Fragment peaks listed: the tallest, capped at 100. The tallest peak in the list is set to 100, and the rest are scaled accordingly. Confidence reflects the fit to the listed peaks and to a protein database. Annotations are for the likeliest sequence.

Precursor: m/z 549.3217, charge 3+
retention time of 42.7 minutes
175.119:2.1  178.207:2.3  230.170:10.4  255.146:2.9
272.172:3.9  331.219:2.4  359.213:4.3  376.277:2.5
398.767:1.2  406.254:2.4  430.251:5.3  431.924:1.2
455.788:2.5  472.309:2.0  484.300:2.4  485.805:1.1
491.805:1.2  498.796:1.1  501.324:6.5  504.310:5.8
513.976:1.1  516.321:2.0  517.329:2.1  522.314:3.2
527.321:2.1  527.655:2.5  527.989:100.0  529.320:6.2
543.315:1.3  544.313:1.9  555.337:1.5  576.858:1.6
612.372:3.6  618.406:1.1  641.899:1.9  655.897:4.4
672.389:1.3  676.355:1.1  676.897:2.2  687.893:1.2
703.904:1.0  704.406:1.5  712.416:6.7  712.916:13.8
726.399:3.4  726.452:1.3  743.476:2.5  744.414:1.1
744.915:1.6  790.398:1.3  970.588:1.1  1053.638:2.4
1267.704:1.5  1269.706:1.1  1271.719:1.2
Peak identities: 175.119 y1 +R, 272.172 y2 +P, 743.476 y4 +NK(tmt), 485.805 y6(2+) +NI, 359.213 b1 +(tmt)-E, 430.251 b2 +A, 529.320 b3 +V, 676.355 b4 +M(ox), 790.398 b5 +N, 687.893 b8(2+) +INK(tmt), 255.146 y2-17, 726.452 y4-17, 1053.638 y7-64, 726.399 b5-64, 331.219 a1, 501.324 a3, 527.989 prec-64(3+), 543.315 prec-18(3+), 230.170 intact tag
What it could be:
  (tmt)-EAVM(ox)NINK(tmt)PR 99%
Modified residues: a TMT 6/10/11-plex tag on the N-terminus, oxidation on M4 and a TMT 6/10/11-plex tag on K8 | Error: +2.8 ppm | Matched intensity: 64% | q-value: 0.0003 | From protein: Vitamin K-dependent protein S (PROS1, A0ABI7XN73) | Position in protein: 444-453 | Observed mass: 1644.943 Da | Order not shown by the fragments: N7-K8

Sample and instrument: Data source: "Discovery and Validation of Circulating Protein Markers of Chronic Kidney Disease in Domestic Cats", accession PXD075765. Species of origin: Felis catus. The study sought serum protein biomarkers for early detection of chronic kidney disease in domestic cats. Serum from cats with chronic kidney disease and healthy control cats was profiled by shotgun proteomics in two independent cohorts. Enzyme used for proteolysis: trypsin. These spectra were measured on Orbitrap Fusion Lumos.